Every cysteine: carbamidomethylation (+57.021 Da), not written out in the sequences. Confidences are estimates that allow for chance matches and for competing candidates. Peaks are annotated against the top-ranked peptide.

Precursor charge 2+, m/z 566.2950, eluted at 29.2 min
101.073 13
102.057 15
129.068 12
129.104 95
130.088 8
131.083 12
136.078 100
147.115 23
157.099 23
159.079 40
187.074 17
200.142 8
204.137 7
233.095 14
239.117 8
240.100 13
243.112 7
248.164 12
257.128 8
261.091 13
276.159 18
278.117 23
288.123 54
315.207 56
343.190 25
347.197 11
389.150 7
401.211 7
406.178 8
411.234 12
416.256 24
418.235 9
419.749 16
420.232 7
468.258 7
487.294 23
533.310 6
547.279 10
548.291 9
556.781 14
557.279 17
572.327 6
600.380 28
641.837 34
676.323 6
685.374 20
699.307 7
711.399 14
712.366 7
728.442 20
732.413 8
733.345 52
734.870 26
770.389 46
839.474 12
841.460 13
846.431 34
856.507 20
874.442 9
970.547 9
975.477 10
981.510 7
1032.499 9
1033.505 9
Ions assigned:
ion	m/z
y5	533.31
parent-H2O²⁺	557.28
b7	712.37
y7	732.41
y10	1032.50
y10 isotope	1033.51
Proposed peptides:
* VNGEAQLASSR | possible
Neutral mass: 1130.575 Da

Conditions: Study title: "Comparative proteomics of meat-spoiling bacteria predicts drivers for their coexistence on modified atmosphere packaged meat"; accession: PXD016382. Sample details: material: bacterial cells; medium: meat simulation medium; time: exponential growth phase. The proteins had been digested by trypsin. Which instrument and fragmentation? Q Exactive HF-X and HCD.